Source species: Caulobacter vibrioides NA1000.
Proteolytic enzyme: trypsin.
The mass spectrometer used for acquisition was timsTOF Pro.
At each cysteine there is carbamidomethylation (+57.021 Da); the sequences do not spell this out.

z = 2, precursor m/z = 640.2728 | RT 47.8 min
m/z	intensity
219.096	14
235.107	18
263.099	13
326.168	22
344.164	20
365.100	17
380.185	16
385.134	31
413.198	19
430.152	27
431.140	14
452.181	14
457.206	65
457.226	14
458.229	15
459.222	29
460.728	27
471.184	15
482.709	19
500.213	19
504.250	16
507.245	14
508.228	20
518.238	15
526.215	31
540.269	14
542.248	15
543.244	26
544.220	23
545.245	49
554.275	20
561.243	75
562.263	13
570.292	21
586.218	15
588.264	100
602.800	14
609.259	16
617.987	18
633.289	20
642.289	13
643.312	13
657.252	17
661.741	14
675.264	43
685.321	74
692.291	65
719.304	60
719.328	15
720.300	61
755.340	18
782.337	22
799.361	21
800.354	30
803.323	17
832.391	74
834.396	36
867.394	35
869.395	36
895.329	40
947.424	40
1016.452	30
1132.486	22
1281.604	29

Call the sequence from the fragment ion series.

Precursor at m/z 640.2728 and 2+, hence neutral mass 1278.531 Da.

From a start of water plus a proton (19.018), the y ions read from the C-terminal end:
y2 219.096: +200.078 = possibly A + E
y? 561.243: +342.147 = a gap of unknown composition
y? 692.291: +131.048 = M
What remains between the final y ion and the whole peptide (MH+)? 587.25 = a gap of unknown composition

b ions: N-terminus first, starting mass one proton (1.007):
b2 263.099: +262.092 = possibly D + F, or M + M
b4 459.222: +196.123 = possibly P + V
b5 588.264: +129.042 = E
b6 719.304: +131.040 = M
b7 832.391: +113.087 = L/I
b8 947.424: +115.033 = D
b10 1132.486: +185.062 = possibly A + N, or G + Q
From the final b ion to the whole peptide (MH+ minus water): 129.04 = E

b 947.424 plus y 219.096 differs from the neutral mass plus two protons by 114.03 = N
b 1132.486 plus y 219.096 differs from the neutral mass plus two protons by 71.04 = A

Together the steps give [gap 262.092][gap 196.123]EMLDNAE, with each open stretch written as its mass. L = Leu or Ile.

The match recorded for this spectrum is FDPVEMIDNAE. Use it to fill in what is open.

- FD: calculated 262.095, observed 262.092
- PV: calculated 196.121, observed 196.123
The peptide's calculated mass is 1278.544 Da.

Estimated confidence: 99%
Peak annotations: 219.096 (y2) | 561.243 (y5) | 692.291 (y6) | 263.099 (b2) | 459.222 (b4) | 588.264 (b5) | 719.304 (b6) | 832.391 (b7) | 947.424 (b8) | 1132.486 (b10) | 430.152 (y4-H2O) | 431.140 (y4-NH3) | 543.244 (y5-H2O) | 544.220 (y5-NH3) | 675.264 (y6-NH3) | 803.323 (y7-H2O) | 235.107 (a2) | 326.168 (internal-PVE) | 457.206 (internal-PVEM) | 570.292 (internal-PVEMI) | 685.321 (internal-PVEMID)